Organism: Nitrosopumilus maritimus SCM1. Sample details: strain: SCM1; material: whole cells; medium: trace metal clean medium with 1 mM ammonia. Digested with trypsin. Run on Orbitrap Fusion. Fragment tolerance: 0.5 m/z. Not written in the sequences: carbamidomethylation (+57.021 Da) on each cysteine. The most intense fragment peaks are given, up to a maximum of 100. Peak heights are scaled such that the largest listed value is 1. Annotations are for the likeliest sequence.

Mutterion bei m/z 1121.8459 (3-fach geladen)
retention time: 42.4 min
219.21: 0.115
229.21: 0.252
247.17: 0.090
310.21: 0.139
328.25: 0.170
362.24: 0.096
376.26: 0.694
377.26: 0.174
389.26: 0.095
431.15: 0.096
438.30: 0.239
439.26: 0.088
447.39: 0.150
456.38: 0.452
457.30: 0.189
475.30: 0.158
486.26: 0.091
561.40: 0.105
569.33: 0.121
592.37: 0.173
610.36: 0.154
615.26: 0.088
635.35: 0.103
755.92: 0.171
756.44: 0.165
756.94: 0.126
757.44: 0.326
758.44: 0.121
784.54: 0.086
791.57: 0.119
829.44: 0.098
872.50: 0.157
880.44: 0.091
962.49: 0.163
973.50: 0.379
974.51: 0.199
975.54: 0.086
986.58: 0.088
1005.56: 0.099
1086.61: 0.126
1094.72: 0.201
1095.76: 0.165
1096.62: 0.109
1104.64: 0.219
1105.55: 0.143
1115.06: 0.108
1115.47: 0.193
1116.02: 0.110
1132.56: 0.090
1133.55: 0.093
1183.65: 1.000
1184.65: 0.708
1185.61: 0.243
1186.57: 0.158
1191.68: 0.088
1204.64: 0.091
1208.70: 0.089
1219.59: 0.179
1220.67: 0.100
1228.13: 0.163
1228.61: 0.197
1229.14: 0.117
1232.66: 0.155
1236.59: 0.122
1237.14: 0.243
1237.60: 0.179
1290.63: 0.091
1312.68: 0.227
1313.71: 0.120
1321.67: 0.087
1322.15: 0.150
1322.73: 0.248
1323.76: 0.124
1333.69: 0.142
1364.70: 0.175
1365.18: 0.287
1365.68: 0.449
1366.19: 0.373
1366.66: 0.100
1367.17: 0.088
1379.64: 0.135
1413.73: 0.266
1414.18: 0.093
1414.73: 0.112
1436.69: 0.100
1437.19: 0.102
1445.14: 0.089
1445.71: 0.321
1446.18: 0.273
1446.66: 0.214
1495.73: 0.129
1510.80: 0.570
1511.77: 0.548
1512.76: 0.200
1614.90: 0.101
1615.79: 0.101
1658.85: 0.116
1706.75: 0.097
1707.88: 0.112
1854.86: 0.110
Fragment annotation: 229.21 = b2, 376.26 = b3, 377.26 = b3 isotope, 438.30 = y4, 439.26 = y4 isotope, 475.30 = b4, 592.37 = y6-H2O or y11++, 610.36 = y6, 635.35 = b5, 755.92 = y14++, 757.44 = y7, 758.44 = y7 isotope, 829.44 = y15++, 872.50 = y8, 973.50 = y9, 974.51 = y9 isotope, 1086.61 = y10, 1116.02 = parent-H2O+++, 1183.65 = y11, 1184.65 = y11 isotope, 1236.59 = y22++, 1237.60 = b22-H2O++, 1312.68 = y12, 1321.67 = y24++, 1365.18 = y25++, 1413.73 = y13, 1445.14 = y26++, 1510.80 = y14, 1511.77 = y14 isotope
Best candidate: IDFVCSGITSNHEFVM[Oxidation]PTEPITDFGDSGFK
Posterior probability: 99%
Mods: oxidation on M16; Calculated mass: 3362.5111 Da; Mass error: +1.4 ppm; Bond coverage: 17 of 29; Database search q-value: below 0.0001; Protein: Uncharacterized protein (Nmar_0478, A9A188); Residues: 163-192; Species: Nitrosopumilus maritimus